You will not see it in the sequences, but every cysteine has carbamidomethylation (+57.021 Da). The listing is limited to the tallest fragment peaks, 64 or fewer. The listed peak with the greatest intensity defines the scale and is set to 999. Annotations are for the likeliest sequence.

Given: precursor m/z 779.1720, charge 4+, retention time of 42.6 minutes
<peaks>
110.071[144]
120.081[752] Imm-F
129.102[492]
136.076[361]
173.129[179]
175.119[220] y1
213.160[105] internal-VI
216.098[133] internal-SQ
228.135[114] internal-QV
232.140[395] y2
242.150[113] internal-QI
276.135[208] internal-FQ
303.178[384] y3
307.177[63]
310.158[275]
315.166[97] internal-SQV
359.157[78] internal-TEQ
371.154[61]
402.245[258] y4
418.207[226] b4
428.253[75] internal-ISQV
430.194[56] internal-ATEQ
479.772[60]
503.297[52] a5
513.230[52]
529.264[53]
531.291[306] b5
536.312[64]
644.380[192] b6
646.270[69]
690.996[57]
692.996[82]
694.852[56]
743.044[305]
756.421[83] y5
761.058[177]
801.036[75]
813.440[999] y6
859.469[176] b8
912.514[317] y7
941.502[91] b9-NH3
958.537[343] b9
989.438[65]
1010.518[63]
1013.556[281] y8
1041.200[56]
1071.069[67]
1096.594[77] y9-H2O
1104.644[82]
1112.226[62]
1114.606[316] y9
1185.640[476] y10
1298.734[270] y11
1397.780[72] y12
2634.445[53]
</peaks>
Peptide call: AAFQIISQVISEATEQVLATTVGK[Biotin]VAGR
Probability correct: 90%
Modified residues: biotinylation on K24 | Theoretical neutral mass: 3112.6591 Da | Matched intensity: 70% | Species: Homo sapiens | Residues the ladder does not order: A1-Q4, S7-Q8, I10-Q16

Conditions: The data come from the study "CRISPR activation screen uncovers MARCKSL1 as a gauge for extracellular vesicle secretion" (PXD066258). This sample is of Homo sapiens origin. TurboID streptavidin pull-down gel bands; reduction, alkylation, in-gel trypsin digestion. Proteolysis was carried out with trypsin. The spectra were recorded with HCD fragmentation.